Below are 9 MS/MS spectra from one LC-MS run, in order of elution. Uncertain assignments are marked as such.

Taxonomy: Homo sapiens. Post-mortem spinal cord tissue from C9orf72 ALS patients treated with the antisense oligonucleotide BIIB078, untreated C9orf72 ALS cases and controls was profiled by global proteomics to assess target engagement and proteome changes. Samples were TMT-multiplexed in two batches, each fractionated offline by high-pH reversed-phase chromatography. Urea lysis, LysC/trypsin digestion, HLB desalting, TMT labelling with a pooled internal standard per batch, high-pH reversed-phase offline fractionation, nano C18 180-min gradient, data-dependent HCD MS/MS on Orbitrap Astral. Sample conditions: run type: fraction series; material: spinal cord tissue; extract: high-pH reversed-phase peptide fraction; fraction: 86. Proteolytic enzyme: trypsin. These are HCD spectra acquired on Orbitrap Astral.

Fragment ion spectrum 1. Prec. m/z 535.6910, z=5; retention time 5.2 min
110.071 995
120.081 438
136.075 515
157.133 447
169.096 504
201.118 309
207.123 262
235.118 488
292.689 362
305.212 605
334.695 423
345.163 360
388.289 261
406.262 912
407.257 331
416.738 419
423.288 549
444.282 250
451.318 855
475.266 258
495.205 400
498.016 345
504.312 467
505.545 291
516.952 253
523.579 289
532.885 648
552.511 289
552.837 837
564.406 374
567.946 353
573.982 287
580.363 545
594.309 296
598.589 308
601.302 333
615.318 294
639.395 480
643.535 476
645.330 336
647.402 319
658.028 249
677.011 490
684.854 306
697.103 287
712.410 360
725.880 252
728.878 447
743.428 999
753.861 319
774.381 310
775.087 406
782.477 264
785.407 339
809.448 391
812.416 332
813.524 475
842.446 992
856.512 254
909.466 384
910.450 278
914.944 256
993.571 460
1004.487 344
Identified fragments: 451.318 = y1, 580.363 = y2, 743.428 = y3, 856.512 = y4, 993.571 = y5, 842.446 = y11^2+, 406.262 = b1, 647.402 = b3, 785.407 = y10-NH3^2+, 813.524 = b5-H2O, 345.163 = internal-AIC[+57.0215], 110.071 = immonium H, 136.075 = immonium Y, 305.212 = whole tag
Potential peptides:
1) [+304.2071]-TQIAIC[+57.0215]PNNHEVHIYEK[+304.2071] 0.99
Calculated mass: 2673.4194 Da | Matched intensity: 32% | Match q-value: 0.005

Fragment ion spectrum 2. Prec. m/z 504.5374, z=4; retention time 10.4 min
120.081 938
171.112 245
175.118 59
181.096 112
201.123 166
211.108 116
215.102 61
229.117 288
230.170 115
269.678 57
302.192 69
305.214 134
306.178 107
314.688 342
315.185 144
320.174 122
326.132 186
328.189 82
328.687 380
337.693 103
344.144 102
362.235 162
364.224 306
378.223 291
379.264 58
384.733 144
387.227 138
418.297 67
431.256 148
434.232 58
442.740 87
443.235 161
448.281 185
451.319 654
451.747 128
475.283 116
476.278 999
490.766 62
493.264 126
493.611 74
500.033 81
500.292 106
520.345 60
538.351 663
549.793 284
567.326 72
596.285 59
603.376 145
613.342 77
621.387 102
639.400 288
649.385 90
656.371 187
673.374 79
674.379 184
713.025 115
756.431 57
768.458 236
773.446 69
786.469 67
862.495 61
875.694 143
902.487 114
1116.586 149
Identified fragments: 451.319 = y1, 538.351 = y2, 269.678 = y2^2+, 639.400 = y3, 786.469 = y4, 362.235 = b1, 476.278 = b2, 674.379 = b4, 773.446 = b5, 902.487 = b6, 1116.586 = b8, 520.345 = y2-H2O, 621.387 = y3-H2O, 768.458 = y4-H2O, 384.733 = y4-H2O^2+, 613.342 = y8-NH3^2+, 656.371 = b4-H2O, 448.281 = a2, 500.033 = parent-H2O^4+, 201.123 = internal-TV, 211.108 = internal-VE-H2O, 215.102 = internal-VD, 229.117 = internal-VE, 326.132 = internal-EVD-H2O, 328.189 = internal-VEV, 344.144 = internal-EVD, 120.081 = immonium F, 305.214 = whole tag
Potential peptides:
1) [+304.2071]-GNPTVEVDLFTSK[+304.2071] 0.99
Calculated mass: 2014.1232 Da | Matched intensity: 58% | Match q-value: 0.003

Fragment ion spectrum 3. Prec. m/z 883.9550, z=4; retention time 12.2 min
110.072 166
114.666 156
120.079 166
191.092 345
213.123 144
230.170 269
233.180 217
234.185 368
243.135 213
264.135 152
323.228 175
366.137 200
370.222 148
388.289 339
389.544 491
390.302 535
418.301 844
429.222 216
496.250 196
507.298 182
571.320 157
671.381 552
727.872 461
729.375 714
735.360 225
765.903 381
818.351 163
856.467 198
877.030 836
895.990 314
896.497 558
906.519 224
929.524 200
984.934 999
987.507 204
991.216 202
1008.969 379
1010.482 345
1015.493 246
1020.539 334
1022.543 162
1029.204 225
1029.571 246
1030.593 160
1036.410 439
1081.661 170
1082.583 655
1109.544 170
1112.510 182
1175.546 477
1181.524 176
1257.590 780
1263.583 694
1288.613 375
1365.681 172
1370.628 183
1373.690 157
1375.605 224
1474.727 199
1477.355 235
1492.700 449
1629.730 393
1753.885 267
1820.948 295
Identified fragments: 987.507 = y8, 1370.628 = y11, 1629.730 = y13, 418.301 = b1, 895.990 = b11^2+, 984.934 = y16-H2O^2+, 390.302 = a1, 110.072 = immonium H, 120.079 = immonium F, 896.497 = b11^2+ isotope
Potential peptides:
1) [+304.2071]-LPPSFPGNK[+304.2071]DELMQHMDEVNDELIR 0.45

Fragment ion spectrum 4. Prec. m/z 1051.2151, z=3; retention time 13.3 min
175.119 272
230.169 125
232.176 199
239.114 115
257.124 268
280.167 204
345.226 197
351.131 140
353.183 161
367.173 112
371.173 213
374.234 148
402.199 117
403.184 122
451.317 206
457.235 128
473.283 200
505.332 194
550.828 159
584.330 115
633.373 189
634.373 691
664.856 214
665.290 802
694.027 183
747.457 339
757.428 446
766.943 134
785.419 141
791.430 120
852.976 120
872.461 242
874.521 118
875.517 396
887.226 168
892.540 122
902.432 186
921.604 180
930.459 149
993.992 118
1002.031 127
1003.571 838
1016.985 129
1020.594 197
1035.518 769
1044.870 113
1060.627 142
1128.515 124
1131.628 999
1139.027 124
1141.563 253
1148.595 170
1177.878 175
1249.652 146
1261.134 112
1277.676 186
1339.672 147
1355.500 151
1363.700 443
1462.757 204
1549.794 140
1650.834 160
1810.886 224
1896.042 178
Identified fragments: 175.119 = y1, 345.226 = y3, 473.283 = y4, 757.428 = y7, 872.461 = y8, 1035.518 = y9, 1148.595 = y10, 1249.652 = y11, 1363.700 = y12, 1462.757 = y13, 1549.794 = y14, 1650.834 = y15, 1810.886 = y16, 505.332 = b2, 634.373 = b3, 747.457 = b4, 875.517 = b5, 1003.571 = b6, 1131.628 = b7, 257.124 = internal-QQ, 371.173 = internal-PLC[+57.0215], 402.199 = internal-TSVN
Potential peptides:
1) [+304.2071]-VTELQQQPLC[+57.0215]TSVNTIYDNAVQGLR 0.99
Calculated mass: 3150.6304 Da | Matched intensity: 52% | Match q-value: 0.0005

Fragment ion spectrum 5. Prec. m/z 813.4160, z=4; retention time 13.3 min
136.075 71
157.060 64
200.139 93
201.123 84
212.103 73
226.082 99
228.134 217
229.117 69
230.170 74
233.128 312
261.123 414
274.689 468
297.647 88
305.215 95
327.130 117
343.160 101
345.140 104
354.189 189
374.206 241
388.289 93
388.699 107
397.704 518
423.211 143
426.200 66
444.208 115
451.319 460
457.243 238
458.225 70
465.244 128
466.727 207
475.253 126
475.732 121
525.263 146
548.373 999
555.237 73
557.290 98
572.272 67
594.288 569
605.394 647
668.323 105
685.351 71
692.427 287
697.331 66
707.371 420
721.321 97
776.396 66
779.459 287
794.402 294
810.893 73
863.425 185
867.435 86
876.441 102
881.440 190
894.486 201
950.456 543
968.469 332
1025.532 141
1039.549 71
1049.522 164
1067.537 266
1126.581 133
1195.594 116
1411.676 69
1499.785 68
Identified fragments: 451.319 = y1, 548.373 = y2, 274.689 = y2^2+, 605.394 = y3, 692.427 = y4, 779.459 = y5, 894.486 = y6, 1025.532 = y7, 1126.581 = y8, 1499.785 = y11, 465.244 = b1, 594.288 = b2, 707.371 = b3, 794.402 = b4, 881.440 = b5, 968.469 = b6, 1067.537 = b7, 1195.594 = b8, 1411.676 = b10, 776.396 = b4-H2O, 863.425 = b5-H2O, 950.456 = b6-H2O, 1049.522 = b7-H2O, 1039.549 = a7, 200.139 = internal-VQ-CO, 201.123 = internal-LS, 228.134 = internal-VQ, 229.117 = internal-DI, 233.128 = internal-PY-CO, 261.123 = internal-PY, 327.130 = internal-QTD-H2O, 343.160 = internal-DIN, 345.140 = internal-QTD, 374.206 = internal-LPY, 444.208 = internal-VQTD, 458.225 = internal-QTDI, 475.253 = internal-PYLT, 721.321 = internal-PYLTMD, 136.075 = immonium Y, 305.215 = whole tag
Potential peptides:
1) [+304.2071]-C[+57.0215]ELSSSVQTDINLPYLTMDSSGPK[+304.2071] 0.99
Calculated mass: 3249.6394 Da | Matched intensity: 76% | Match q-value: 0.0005

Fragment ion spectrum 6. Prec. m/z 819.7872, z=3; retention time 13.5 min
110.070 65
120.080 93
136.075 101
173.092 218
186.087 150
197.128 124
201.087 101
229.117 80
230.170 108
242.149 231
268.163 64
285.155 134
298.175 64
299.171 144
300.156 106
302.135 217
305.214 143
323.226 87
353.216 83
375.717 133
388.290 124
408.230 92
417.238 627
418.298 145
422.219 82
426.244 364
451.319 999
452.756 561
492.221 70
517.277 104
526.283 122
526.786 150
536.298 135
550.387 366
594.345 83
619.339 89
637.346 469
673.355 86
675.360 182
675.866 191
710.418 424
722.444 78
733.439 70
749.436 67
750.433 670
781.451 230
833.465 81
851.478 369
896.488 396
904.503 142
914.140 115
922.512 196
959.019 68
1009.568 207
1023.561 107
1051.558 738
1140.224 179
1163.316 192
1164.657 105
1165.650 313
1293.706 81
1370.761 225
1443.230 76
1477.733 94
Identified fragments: 451.319 = y1, 550.387 = y2, 710.418 = y3, 781.451 = y4, 896.488 = y5, 1009.568 = y6, 1165.650 = y8, 1293.706 = y9, 536.298 = b3, 637.346 = b4, 750.433 = b5, 851.478 = b6, 922.512 = b7, 1051.558 = b8, 619.339 = b4-H2O, 833.465 = b6-H2O, 904.503 = b7-H2O, 1023.561 = a8, 173.092 = internal-TA, 186.087 = internal-QG, 201.087 = internal-AE, 229.117 = internal-ID, 242.149 = internal-IQ, 285.155 = internal-QGV, 299.171 = internal-IQG, 300.156 = internal-IDA, 302.135 = internal-TAE, 305.214 = whole tag
Potential peptides:
1) [+304.2071]-SGSTITAEIQGVIDAC[+57.0215]VK[+304.2071] 0.99
Calculated mass: 2456.3442 Da | Matched intensity: 59% | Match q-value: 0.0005

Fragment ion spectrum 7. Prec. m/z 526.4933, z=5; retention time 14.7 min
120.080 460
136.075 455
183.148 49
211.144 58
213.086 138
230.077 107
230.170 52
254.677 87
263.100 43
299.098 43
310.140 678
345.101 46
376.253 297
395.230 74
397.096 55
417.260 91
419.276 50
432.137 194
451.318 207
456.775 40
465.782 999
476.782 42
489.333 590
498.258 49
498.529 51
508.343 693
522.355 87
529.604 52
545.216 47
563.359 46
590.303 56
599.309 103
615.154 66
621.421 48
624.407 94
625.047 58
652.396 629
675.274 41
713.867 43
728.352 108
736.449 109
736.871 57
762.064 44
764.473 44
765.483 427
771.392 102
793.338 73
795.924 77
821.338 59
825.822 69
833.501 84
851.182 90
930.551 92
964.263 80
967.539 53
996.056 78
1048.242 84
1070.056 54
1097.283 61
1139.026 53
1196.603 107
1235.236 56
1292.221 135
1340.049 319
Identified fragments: 451.318 = y1, 508.343 = y2, 254.677 = y2^2+, 621.421 = y3, 736.449 = y4, 833.501 = y5, 417.260 = y5^2+, 930.551 = y6, 465.782 = y6^2+, 376.253 = b1, 489.333 = b2, 652.396 = b3, 765.483 = b4, 967.539 = b6, 1196.603 = b8, 456.775 = y6-H2O^2+, 624.407 = a3, 183.148 = internal-LP-CO, 211.144 = internal-LP, 213.086 = internal-PD, 230.077 = internal-DN, 263.100 = internal-DF, 310.140 = internal-PPD, 345.101 = internal-DND, 432.137 = internal-SDND, 120.080 = immonium F, 136.075 = immonium Y
Potential peptides:
1) [+304.2071]-ALYLSDNDFEILPPDIGK[+304.2071] 0.99
Calculated mass: 2627.4344 Da | Matched intensity: 72% | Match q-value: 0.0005

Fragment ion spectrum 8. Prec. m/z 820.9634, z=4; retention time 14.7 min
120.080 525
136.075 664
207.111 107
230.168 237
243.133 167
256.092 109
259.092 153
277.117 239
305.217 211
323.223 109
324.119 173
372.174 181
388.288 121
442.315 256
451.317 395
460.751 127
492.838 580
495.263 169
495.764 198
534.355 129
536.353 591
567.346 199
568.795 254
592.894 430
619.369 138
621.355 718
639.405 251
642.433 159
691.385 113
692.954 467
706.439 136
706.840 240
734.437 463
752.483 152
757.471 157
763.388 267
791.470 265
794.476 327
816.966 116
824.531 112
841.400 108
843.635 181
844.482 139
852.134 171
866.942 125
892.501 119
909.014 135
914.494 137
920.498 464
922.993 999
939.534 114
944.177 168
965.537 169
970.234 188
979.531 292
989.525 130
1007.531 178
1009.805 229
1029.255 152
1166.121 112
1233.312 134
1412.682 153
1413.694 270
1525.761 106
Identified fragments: 451.317 = y1, 442.315 = y2^2+, 492.838 = y3^2+, 536.353 = y4^2+, 592.894 = y5^2+, 642.433 = y6^2+, 692.954 = y7^2+, 757.471 = y8^2+, 621.355 = b3, 734.437 = b4, 791.470 = b5, 920.498 = b6, 1007.531 = b7, 1412.682 = b10, 1525.761 = b11, 989.525 = b7-H2O, 706.439 = a4, 892.501 = a6, 979.531 = a7, 372.174 = internal-EEI, 120.080 = immonium F
Potential peptides:
1) [+304.2071]-TSQIGESFEEILEETVISTK[+304.2071]K[+304.2071] 0.99
Calculated mass: 3279.8271 Da | Matched intensity: 44% | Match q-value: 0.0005

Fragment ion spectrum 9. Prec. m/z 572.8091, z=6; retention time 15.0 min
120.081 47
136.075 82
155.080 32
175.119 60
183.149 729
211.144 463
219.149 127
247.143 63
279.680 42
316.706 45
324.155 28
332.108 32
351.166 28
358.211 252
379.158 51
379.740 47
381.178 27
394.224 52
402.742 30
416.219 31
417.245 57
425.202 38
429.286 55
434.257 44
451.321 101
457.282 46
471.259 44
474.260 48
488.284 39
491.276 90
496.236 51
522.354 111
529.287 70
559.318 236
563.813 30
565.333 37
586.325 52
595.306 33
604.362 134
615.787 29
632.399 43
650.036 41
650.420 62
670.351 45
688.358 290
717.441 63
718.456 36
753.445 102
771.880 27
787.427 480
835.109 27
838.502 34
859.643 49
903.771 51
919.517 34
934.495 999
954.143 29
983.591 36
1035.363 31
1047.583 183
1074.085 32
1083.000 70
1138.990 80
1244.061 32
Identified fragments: 451.321 = y1, 522.354 = y2, 650.420 = y3, 983.591 = y6, 434.257 = b1, 491.276 = b2, 604.362 = b3, 717.441 = b4, 919.517 = b6, 753.445 = y12-H2O^2+, 136.075 = immonium Y
Potential peptides:
1) [+304.2071]-EGILSDEIYC[+57.0215]PPETAVLLGSYAVQAK[+304.2071] 0.90
Calculated mass: 3430.8191 Da | Matched intensity: 13% | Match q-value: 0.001